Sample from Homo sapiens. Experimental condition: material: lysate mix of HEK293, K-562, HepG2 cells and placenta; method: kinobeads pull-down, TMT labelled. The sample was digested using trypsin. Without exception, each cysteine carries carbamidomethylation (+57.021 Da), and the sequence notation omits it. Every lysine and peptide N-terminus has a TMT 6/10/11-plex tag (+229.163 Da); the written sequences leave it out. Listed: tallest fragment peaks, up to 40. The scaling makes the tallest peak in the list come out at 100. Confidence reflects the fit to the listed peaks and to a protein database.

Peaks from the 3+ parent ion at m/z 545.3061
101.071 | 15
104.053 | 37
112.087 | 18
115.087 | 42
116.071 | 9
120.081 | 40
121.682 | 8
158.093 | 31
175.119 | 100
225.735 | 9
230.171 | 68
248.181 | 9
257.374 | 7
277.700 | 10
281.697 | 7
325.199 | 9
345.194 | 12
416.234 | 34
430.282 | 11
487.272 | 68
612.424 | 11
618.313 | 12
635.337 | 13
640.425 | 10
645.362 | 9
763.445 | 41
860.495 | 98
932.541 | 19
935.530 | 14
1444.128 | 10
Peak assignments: 175.12 [y1+ +R], 763.45 [y6+], 860.50 [y7+ +P], 645.36 [y11++], 345.19 [b1+ +D], 416.23 [b2+ +A], 487.27 [b3+ +A], 618.31 [b4+ +M], 158.09 [y1-NH3+], 101.07 [imm. Q], 104.05 [imm. M], 112.09 [imm. R-NH3], 120.08 [imm. F], 230.17 [cleaved tag]
Call: DAAMRPSFLQLR
Posterior probability: 99%
Close rivals: nothing close
Modifications: only the fixed ones
Molecular formula: C69[13C]4H121N20[15N]O19S
Theoretical neutral mass: 1632.8973 Da
Error: -0.5 ppm
Share of listed intensity explained: 75%
Backbone bonds with an ion: 7 of 11
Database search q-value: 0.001
Source protein: Tyrosine-protein kinase CSK (CSK, P41240)
Position in protein: 426-437
Species: Homo sapiens
Measured neutral mass: 1632.896 Da
Residues whose order the peaks leave open: S7-L11